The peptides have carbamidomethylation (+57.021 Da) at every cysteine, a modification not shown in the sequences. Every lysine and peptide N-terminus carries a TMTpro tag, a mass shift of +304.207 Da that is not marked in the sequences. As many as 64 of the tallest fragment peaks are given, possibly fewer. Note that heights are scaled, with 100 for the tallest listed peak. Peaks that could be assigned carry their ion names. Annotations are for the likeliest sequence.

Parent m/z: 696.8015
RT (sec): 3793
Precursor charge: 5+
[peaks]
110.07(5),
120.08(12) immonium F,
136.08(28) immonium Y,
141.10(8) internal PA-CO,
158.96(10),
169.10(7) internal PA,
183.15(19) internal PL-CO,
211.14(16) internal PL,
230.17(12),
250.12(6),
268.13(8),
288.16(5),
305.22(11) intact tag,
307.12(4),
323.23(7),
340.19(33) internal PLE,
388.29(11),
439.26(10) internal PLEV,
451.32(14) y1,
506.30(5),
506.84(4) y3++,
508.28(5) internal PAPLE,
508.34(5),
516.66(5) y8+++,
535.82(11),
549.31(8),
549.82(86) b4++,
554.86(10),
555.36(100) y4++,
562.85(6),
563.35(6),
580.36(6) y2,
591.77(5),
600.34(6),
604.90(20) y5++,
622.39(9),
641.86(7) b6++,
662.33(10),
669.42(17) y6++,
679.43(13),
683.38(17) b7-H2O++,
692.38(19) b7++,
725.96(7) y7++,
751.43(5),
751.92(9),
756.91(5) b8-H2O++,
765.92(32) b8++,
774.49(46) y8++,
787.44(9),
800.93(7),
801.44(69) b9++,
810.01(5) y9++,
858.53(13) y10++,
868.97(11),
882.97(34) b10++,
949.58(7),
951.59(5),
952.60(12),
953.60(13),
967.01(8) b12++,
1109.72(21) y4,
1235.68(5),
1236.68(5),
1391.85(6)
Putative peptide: SNCKPSTFAYPAPLEVPKEK
Posterior probability: 0.99
Mods: only the fixed ones; Monoisotopic mass: 3478.9640 Da; Mass error: +2.0 ppm; Share of listed intensity explained: 73%; Backbone bonds with an ion: 15 of 19; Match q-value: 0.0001; Protein: 26S proteasome non-ATPase regulatory subunit 1 (Psmd1, Q3TXS7); Position in protein: 804-823; Precursor neutral mass: 3478.971 Da; Order not shown by the fragments: S1-K4, P5-S6

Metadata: Origin (species): Mus musculus. Conditions of this sample: material: heart. Cleavage enzyme: trypsin. The fragmentation method was HCD, and the measurements were made on Orbitrap Fusion Lumos.